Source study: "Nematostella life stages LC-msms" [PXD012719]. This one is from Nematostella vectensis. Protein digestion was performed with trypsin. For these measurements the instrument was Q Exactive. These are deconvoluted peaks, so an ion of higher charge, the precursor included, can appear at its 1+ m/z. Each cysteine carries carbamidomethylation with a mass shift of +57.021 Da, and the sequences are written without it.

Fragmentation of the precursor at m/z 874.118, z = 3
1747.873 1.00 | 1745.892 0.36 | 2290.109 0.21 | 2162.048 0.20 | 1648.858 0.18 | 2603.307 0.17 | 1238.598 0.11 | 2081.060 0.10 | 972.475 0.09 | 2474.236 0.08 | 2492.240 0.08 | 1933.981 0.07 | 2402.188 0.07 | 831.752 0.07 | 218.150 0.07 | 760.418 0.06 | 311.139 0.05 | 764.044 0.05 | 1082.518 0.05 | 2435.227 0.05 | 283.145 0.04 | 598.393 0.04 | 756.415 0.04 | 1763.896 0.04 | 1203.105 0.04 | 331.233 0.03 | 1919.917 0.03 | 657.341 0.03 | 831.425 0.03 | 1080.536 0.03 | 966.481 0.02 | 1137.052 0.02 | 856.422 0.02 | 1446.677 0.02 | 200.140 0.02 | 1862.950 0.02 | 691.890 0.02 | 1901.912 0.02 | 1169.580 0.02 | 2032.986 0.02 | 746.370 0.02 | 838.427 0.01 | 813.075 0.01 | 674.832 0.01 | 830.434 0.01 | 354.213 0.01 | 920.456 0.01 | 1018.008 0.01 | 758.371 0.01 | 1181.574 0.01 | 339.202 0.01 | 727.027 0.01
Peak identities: {"y2 +AK": 218.150, "y3 +L": 331.233, "y12²⁺": 691.890, "y13²⁺ +H": 760.418, "y14 +E": 1648.858, "y15 +D": 1763.896, "y16 +V": 1862.950, "y17 +A": 1933.981, "y18 +F": 2081.060, "y20²⁺ +EQ": 1169.580, "y21 +P": 2435.227, "y22 +G": 2492.240, "b7": 758.371, "b9 +VD": 972.475, "b11 +EH": 1238.598, "b13²⁺ +PR": 746.370, "b17": 1919.917, "b18 +I": 2032.986, "b19 +E": 2162.048, "b20 +Q": 2290.109, "b22 +LA": 2474.236, "y2-H2O": 200.140, "y15-H2O": 1745.892, "b17-H2O": 1901.912, "b20-NH3²⁺": 1137.052}
Candidate sequences:
1. KGPEQFAVDEHPRPETTIEQLAK [99%]
Chemical formula: C115H182N32O38
Calculated mass: 2619.3293 Da
Share of listed intensity explained: 51%
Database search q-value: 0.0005
Order taken from the database: E4-Q5, P12-R13, P14-T17